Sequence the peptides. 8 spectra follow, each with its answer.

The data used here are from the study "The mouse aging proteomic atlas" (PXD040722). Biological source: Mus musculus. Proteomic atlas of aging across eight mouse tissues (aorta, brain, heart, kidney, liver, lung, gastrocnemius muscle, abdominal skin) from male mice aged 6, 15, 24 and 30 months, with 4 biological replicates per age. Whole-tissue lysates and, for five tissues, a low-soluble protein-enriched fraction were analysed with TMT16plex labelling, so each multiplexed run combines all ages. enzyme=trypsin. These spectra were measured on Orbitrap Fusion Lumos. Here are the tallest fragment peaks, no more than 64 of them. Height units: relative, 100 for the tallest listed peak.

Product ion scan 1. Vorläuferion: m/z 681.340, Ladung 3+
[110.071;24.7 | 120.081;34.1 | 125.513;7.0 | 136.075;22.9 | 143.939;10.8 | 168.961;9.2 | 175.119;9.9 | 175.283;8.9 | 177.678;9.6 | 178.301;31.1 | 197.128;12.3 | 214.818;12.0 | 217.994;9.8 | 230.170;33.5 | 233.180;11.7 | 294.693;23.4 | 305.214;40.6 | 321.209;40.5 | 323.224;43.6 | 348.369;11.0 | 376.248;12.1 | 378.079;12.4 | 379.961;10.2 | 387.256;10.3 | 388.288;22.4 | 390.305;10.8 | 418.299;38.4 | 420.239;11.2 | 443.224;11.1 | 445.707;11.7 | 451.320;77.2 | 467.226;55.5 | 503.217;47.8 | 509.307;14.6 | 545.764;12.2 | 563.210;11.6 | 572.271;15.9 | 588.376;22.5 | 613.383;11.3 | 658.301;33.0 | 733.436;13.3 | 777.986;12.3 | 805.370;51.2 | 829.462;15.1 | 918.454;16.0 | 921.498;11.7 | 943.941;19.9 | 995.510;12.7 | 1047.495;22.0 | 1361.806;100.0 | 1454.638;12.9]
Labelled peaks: y1+ +K[+304.2071] (451.320); y2+ +H (588.376); y2++ (294.693); y5+ +YED (995.510); b2+ +[+304.2071]-GF (509.307); b3+ +C[+45.9877] (658.301); b4+ +F (805.370); b5+ +L (918.454); b6+ +E (1047.495); b9+ +YED (1454.638); immonium H (110.071); immonium F (120.081); immonium Y (136.075); intact tag (305.214)
Proposed peptide: [+304.2071]-GFC[+45.9877]FLEYEDHK[+304.2071], 0.90

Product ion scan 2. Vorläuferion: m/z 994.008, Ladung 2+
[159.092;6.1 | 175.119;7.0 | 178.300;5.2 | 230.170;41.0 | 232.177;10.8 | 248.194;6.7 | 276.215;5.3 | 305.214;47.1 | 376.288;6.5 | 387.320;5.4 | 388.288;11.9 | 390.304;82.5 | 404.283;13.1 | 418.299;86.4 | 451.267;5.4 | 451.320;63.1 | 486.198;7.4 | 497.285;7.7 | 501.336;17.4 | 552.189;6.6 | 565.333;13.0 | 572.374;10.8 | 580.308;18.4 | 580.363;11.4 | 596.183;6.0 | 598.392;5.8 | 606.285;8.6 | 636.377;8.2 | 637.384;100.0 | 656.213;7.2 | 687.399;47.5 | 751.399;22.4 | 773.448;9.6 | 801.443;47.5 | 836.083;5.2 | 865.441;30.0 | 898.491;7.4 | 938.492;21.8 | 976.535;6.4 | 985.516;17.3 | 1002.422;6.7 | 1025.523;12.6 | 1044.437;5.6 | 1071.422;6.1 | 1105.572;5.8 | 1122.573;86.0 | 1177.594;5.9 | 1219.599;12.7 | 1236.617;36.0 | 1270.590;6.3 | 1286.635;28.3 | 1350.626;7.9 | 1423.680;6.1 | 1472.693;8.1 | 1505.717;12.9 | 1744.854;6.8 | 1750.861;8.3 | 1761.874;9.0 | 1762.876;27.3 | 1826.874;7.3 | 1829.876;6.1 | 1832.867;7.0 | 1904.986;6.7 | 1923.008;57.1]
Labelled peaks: y1+ +K[TMTpro] (451.320); y2+ +E (580.363); y3+ +G (637.384); y5+ +WD (938.492); y6+ +S (1025.523); y7+ +P (1122.573); y8+ +N (1236.617); b1+ +[TMTpro]-I (418.299); b2+ +M[Oxidation] (565.333); b3+ +A (636.377); b4+ +D (751.399); b5+ +N (865.441); b9+ (1350.626); y8-NH3+ (1219.599); y11-CH4SO+ (1505.717); b2-CH4SO+ (501.336); b3-CH4SO+ (572.374); b4-CH4SO+ (687.399); b5-CH4SO+ (801.443); b6-CH4SO+ (898.491); b9-CH4SO+ (1286.635); b11-CH4SO+ (1472.693); a1+ (390.304); PSWD internal (486.198); immonium W (159.092); intact tag (305.214)
Proposed peptide: [TMTpro]-IM[Oxidation]ADNPSWDGEK[TMTpro], 0.99
Elemental formula: C74[13C]14H137N17[15N]4O28S

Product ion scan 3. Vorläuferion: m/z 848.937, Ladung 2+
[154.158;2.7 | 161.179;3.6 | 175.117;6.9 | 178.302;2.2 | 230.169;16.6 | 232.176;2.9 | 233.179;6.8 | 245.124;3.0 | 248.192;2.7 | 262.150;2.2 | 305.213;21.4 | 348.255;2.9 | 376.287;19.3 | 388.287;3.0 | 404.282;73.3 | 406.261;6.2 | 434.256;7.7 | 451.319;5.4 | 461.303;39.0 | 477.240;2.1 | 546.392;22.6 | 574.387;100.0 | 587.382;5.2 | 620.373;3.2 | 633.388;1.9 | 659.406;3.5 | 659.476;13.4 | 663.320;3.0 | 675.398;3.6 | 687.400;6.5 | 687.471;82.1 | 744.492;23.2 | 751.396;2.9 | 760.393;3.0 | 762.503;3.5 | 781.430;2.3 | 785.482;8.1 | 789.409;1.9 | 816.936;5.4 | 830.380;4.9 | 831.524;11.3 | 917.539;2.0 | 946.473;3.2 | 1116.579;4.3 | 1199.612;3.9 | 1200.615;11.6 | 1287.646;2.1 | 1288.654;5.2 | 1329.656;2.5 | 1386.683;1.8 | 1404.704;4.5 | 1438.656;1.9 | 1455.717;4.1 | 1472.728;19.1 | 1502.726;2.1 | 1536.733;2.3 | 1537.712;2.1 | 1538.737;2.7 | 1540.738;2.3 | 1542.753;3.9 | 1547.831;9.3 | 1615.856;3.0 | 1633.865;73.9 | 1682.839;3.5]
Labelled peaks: y1+ +R (175.117); y2+ +S (262.150); y5+ +GGT (477.240); y6+ +W (663.320); y9+ +VPS (946.473); y11+ +GI (1116.579); b1+ +[TMTpro]-E (434.256); b4+ +M[Oxidation]GI (751.396); y2-NH3+ (245.124); y8-NH3+ (830.380); y12-CH4SO+ (1199.612); b4-CH4SO+ (687.400); a1+ (406.261); precursor-CH4SO++ (816.936); intact tag (305.213)
Proposed peptide: [TMTpro]-EM[Oxidation]GIVPSWGGTSR, 0.90
Elemental formula: C67[13C]7H118N18[15N]2O23S

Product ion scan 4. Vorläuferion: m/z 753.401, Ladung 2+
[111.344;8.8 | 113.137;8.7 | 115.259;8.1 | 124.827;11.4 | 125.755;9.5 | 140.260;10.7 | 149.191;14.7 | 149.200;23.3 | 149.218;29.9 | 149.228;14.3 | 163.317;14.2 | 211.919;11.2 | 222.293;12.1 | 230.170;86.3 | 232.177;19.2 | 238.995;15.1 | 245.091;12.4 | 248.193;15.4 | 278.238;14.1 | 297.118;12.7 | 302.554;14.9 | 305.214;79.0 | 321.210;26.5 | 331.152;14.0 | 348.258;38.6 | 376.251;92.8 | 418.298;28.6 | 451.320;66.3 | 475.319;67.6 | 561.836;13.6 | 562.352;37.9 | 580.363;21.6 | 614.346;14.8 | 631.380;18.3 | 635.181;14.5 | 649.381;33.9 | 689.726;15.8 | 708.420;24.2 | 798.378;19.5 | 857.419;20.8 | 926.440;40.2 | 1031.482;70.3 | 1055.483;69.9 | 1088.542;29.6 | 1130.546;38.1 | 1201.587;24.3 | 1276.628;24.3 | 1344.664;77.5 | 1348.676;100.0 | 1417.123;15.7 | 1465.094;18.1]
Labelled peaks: y1+ +K[+304.2071] (451.320); y2+ +E (580.363); y3+ +Q (708.420); y4+ +C[+45.9877] (857.419); y6+ +SS (1031.482); y7+ +V (1130.546); b1+ +[+304.2071]-A (376.251); b2+ +V (475.319); b3+ +S (562.352); b4+ +S (649.381); b5+ +C[+45.9877] (798.378); b6+ +Q (926.440); b7+ +E (1055.483); a1+ (348.258); intact tag (305.214)
Proposed peptide: [+304.2071]-AVSSC[+45.9877]QEK[+304.2071], 0.90

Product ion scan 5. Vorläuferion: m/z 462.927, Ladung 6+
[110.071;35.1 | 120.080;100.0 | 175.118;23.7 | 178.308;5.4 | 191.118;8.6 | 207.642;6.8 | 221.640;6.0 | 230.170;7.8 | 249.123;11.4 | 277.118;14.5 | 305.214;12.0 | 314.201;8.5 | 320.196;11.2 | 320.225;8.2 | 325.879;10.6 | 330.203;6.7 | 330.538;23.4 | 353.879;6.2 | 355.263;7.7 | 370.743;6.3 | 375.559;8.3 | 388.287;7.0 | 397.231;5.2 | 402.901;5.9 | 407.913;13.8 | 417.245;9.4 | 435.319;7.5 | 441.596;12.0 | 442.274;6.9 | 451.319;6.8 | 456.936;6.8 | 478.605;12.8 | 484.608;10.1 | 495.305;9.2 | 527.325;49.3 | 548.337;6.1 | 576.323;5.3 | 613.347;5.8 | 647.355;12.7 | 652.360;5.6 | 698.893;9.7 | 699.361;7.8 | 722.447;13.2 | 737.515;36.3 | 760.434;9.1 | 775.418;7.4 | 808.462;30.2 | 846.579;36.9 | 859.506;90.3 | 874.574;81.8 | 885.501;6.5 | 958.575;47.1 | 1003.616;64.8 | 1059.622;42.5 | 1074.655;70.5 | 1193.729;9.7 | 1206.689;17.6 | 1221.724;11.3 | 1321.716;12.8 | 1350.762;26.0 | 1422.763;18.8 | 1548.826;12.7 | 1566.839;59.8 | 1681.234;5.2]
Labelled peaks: y1+ +R (175.118); y3+ +K[TMTpro]D (722.447); y4+ +H (859.506); y5+ +V (958.575); y5+++ (320.196); y6+ +T (1059.622); y6+++ (353.879); y7+ +F (1206.689); y7+++ (402.901); y8+ +D (1321.716); y9+ +T (1422.763); b1+ +[TMTpro]-K[TMTpro] (737.515); b2+ +H (874.574); b3+ +E (1003.616); b4+ +A (1074.655); b5+ +F (1221.724); b5+++ (407.913); b6+ +E (1350.762); b7+++ +T (484.608); b8+ +D (1566.839); y8-H2O++ (652.360); b8-H2O+ (1548.826); a2+ (846.579); a5+ (1193.729); FT internal (249.123); FE internal (277.118); K[TMTpro]D internal (548.337); immonium H (110.071); immonium F (120.080); intact tag (305.214)
Proposed peptide: [TMTpro]-K[TMTpro]HEAFETDFTVHK[TMTpro]DR, 0.99
Elemental formula: C106[13C]21H197N27[15N]6O35

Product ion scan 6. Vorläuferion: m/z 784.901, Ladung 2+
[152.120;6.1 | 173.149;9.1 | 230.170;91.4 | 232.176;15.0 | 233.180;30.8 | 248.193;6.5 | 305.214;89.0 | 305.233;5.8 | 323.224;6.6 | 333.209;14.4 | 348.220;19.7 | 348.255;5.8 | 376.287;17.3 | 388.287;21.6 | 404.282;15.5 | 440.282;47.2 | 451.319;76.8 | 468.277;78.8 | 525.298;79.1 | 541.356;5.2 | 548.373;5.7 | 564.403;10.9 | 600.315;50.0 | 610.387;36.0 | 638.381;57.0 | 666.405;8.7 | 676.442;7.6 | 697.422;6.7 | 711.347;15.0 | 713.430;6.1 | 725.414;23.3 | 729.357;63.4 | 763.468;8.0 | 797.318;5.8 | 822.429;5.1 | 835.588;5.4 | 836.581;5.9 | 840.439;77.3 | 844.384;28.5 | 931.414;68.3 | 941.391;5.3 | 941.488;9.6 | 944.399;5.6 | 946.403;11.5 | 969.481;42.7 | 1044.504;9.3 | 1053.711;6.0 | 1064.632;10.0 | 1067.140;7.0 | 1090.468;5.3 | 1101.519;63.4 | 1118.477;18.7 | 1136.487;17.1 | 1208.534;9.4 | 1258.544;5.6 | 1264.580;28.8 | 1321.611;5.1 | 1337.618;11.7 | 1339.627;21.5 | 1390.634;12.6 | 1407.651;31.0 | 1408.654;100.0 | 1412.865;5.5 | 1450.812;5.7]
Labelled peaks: y1+ +K[+304.2071] (451.319); y2+ +C[+45.9877] (600.315); y3+ +E (729.357); y4+ +D (844.384); y5+ +S (931.414); y6+ +I (1044.504); y7+ +G (1101.519); b1+ +[+304.2071]-Y (468.277); b2+ +G (525.298); b3+ +I (638.381); b4+ +S (725.414); b5+ +D (840.439); b6+ +E (969.481); b7+ +C[+45.9877] (1118.477); y3-H2O+ (711.347); b5-H2O+ (822.429); a1+ (440.282); a3+ (610.387); a4+ (697.422); a6+ (941.488); intact tag (305.214)
Proposed peptide: [+304.2071]-YGISDEC[+45.9877]K[+304.2071], 0.90

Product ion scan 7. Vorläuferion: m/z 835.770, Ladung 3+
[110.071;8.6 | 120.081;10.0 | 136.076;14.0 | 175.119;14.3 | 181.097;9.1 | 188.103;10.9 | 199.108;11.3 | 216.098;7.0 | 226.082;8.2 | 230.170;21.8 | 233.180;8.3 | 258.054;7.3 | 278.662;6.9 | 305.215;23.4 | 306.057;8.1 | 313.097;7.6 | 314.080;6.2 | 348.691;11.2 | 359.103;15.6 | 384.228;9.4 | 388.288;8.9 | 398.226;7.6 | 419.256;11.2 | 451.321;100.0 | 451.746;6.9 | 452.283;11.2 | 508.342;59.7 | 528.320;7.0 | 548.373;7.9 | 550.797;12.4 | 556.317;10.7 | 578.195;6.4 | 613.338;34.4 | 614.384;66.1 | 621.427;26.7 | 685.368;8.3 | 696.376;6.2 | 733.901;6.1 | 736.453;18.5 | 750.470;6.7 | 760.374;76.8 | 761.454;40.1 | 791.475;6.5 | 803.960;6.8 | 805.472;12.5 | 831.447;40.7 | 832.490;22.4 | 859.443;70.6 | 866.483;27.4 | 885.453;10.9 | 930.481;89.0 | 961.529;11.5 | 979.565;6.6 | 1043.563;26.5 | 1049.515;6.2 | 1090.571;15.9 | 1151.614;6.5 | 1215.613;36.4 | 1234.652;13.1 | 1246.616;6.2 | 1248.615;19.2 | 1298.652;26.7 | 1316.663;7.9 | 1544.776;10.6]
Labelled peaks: y1+ +K[TMTpro] (451.321); y2+ +Y (614.384); y3+ +F (761.454); y4+ +A (832.490); y5+ +E (961.529); y6+ +E (1090.571); b1+ +[TMTpro]-N (419.256); b2+ +H (556.317); b2++ (278.662); b3+ +G (613.338); b4+ +M[Oxidation] (760.374); b5+ +V (859.443); b6+ +A (930.481); b7+ +L (1043.563); b8++ +G (550.797); b9+ +D (1215.613); b10+ +T (1316.663); b12+ +VE (1544.776); b4-CH4SO+ (696.376); b6-CH4SO+ (866.483); b7-CH4SO+ (979.565); b9-CH4SO+ (1151.614); b10-H2O+ (1298.652); a2+ (528.320); a5+ (831.447); immonium H (110.071); immonium F (120.081); immonium Y (136.076); intact tag (305.215)
Proposed peptide: [TMTpro]-NHGM[Oxidation]VALGDTVEEAFYK[TMTpro], 0.99
Elemental formula: C99[13C]14H175N23[15N]4O34S

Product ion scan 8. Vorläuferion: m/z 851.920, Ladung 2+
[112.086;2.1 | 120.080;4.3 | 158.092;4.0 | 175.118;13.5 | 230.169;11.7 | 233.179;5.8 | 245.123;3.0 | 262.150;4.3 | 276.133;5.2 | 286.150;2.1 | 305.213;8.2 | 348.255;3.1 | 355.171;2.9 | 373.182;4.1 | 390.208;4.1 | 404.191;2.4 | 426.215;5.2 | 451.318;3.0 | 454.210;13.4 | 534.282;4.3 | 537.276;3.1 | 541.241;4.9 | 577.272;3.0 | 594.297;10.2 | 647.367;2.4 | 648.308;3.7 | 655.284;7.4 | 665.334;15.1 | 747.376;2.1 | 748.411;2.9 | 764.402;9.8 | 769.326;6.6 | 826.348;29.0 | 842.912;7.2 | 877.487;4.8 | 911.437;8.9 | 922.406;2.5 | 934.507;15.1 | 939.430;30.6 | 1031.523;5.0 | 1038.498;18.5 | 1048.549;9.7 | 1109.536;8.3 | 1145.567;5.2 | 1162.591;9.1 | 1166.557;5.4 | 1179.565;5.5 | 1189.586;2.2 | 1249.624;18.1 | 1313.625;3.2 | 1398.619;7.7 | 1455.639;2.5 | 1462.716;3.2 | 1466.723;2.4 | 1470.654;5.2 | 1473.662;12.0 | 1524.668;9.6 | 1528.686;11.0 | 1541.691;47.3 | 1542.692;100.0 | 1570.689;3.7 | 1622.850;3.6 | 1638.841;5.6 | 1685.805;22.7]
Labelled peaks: y1+ +R (175.118); y2+ +S (262.150); y3+ +Q (390.208); y4+ +F (537.276); y5+ +G (594.297); y6+ +A (665.334); y7+ +V (764.402); y8+ +L (877.487); y9+ +G (934.507); y10+ +N (1048.549); y11+ +N (1162.591); y12+ +S (1249.624); b1+ +[+304.2071]-C[+45.9877] (454.210); b2+ +S (541.241); b3+ +N (655.284); b4+ +N (769.326); b5+ +G (826.348); b6+ +L (939.430); b7+ +V (1038.498); b8+ +A (1109.536); b9+ +G (1166.557); b10+ +F (1313.625); y1-NH3+ (158.092); y2-NH3+ (245.123); y3-NH3+ (373.182); y5-NH3+ (577.272); y6-NH3+ (648.308); y7-NH3+ (747.376); y10-NH3+ (1031.523); y11-NH3+ (1145.567); b6-NH3+ (922.406); a1+ (426.215); a6+ (911.437); precursor-H2O++ (842.912); FQ internal (276.133); AGFQ internal (404.191); immonium R-NH3 (112.086); immonium F (120.080); intact tag (305.213)
Proposed peptide: [+304.2071]-C[+45.9877]SNNGLVAGFQSR, 0.90